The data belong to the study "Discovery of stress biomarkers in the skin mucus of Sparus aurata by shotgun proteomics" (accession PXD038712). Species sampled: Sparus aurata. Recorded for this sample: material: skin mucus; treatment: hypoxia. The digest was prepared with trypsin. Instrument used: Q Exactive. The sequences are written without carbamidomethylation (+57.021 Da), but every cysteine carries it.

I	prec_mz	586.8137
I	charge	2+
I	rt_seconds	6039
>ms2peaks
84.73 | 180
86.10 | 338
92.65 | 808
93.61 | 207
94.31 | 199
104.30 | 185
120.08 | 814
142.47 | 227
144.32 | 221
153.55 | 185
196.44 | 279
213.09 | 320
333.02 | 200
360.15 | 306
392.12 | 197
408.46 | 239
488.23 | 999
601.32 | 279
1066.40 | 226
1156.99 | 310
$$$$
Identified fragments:
  488.23 y4
  601.32 y5 +L
  213.09 b2 +DP
  360.15 b3 +F
  86.10 L/I immonium
  120.08 F immonium
Best match: DPFLVLPEDK
Posterior probability: 90%
Chemical formula: C55H85N11O17 | Monoisotopic mass: 1171.6125 Da | Bond coverage: 4 of 9 | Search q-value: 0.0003 | Protein's organism: Sparus aurata